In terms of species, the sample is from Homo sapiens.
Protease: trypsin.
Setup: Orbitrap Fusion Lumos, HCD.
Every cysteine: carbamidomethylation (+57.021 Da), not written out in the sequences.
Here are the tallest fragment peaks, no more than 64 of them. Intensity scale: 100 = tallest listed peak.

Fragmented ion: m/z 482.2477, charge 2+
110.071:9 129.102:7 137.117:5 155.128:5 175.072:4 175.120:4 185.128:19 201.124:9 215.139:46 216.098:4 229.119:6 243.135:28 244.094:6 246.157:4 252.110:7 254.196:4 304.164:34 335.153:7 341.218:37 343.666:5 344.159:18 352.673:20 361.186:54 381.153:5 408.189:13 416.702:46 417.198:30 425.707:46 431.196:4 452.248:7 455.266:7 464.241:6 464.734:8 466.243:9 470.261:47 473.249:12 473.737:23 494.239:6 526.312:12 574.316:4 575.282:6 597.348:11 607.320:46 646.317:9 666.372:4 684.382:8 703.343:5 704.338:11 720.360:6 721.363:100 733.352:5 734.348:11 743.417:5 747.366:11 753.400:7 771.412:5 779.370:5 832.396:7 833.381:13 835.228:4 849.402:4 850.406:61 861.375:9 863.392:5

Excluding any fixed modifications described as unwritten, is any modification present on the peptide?
Affirmative: a heavy SILAC label on R8.

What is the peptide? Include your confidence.
IENHEGVR(+10)
Probability: 0.99

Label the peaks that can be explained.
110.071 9 imm(H)
129.102 7 none
137.117 5 none
155.128 5 none
175.072 4 none
175.120 4 none
185.128 19 y1
201.124 9 none
215.139 46 a2
216.098 4 int. EN-28
229.119 6 none
243.135 28 b2
244.094 6 int. EN
246.157 4 none
252.110 7 int. NH
254.196 4 none
304.164 34 y5^2+
335.153 7 none
341.218 37 y3
343.666 5 none
344.159 18 none
352.673 20 y6-17^2+
361.186 54 y6^2+
381.153 5 int. ENH
408.189 13 none
416.702 46 y7-18^2+
417.198 30 y7-17^2+
425.707 46 y7^2+
431.196 4 none
452.248 7 y4-18
455.266 7 none
464.241 6 none
464.734 8 none
466.243 9 a4
470.261 47 y4
473.249 12 none
473.737 23 precursor-17^2+
494.239 6 b4
526.312 12 none
574.316 4 none
575.282 6 none
597.348 11 none
607.320 46 y5
646.317 9 none
666.372 4 none
684.382 8 none
703.343 5 none
704.338 11 y6-17
720.360 6 none
721.363 100 y6
733.352 5 none
734.348 11 none
743.417 5 none
747.366 11 none
753.400 7 none
771.412 5 none
779.370 5 b7
832.396 7 y7-18
833.381 13 y7-17
835.228 4 none
849.402 4 none
850.406 61 y7
861.375 9 none
863.392 5 none

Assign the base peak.
The peak at m/z 721.363 is y6: the last 6 residues (NHEGVR), charge 1+.

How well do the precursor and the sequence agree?
The error is -0.1 ppm relative to the theoretical m/z of 482.2477.